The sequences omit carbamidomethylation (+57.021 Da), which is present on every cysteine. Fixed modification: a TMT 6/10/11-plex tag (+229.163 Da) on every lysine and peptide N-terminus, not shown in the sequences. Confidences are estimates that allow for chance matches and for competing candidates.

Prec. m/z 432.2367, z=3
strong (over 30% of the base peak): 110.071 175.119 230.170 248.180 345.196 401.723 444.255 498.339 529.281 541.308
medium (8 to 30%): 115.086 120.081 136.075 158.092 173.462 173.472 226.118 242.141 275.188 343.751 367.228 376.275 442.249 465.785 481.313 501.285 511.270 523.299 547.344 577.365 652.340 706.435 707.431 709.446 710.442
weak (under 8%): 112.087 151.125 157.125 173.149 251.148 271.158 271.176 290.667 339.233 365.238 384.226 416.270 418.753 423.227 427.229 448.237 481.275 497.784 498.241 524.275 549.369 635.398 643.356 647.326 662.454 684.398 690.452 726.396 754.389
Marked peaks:
| m/z | ion |
|---|---|
| 112.09 | immonium R-NH3 |
| 158.09 | y1-NH3 |
| 175.12 | y1 |
| 230.17 | tag ion |
| 271.16 | y5++ |
| 345.20 | b1 |
| 427.23 | y8++ |
| 442.25 | b2 |
| 444.26 | y4 |
| 501.29 | a3 |
| 511.27 | b3-H2O |
| 523.30 | y5-H2O |
| 529.28 | b3 |
| 541.31 | y5 |
| 652.34 | y6-NH3 |
| 726.40 | a5 |
| 754.39 | b5 |
Best candidate: DPSPQPPTAR
Certainty: 0.99
Next best: n/a
Theoretical neutral mass: 1293.6880 Da
Precursor mass error: +0.2 ppm
Share of listed intensity explained: 45%
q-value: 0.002
Precursor neutral mass: 1293.688 Da

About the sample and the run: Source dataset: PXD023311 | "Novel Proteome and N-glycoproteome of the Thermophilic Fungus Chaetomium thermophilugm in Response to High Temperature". Biological source: Thermochaetoides thermophila. Sample details: strain: CGMCC 3.17990; material: mycelium; medium: CCM medium; time: 3 days growth; temperature: 30, 50 and 55 °C mixed in one TMT set; fraction: 10. The protein sample was treated with trypsin for digestion. MS instrument: Q Exactive Plus | fragmentation: HCD.